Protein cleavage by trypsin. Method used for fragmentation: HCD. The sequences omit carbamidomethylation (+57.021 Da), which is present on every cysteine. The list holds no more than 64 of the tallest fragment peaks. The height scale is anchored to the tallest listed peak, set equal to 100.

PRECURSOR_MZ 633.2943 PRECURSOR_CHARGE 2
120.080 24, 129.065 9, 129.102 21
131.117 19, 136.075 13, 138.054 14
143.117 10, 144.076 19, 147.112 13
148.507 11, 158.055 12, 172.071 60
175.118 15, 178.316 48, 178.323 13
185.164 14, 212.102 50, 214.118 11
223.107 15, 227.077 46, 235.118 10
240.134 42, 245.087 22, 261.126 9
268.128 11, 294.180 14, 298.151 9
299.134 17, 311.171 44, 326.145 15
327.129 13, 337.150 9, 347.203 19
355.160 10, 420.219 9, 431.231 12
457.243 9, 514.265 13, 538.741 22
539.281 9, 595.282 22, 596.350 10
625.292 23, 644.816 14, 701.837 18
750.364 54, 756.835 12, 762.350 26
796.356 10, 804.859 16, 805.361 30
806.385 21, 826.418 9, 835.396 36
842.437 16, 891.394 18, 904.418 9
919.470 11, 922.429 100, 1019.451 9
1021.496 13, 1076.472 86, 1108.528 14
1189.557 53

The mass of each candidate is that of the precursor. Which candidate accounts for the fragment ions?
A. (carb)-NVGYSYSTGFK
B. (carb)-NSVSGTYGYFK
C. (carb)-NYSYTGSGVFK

(carb)-NSVSGTYGYFK, labeled B. Count the b and y ions that match: 5 for A, 10 for B and 4 for C.

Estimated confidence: high, 85%
Fragment annotation: 922.43 (y8), 227.08 (b2-H2O), 835.40 (y7), 120.08 (immonium F), 245.09 (b2), 129.10 (y1-H2O), 326.15 (b3-H2O), 1108.53 (y10), 294.18 (y2), 136.08 (immonium Y), 327.13 (b3-NH3), 147.11 (y1), 1021.50 (y9), 514.27 (y4), 158.06 (b1), 904.42 (y8-H2O), 457.24 (y3)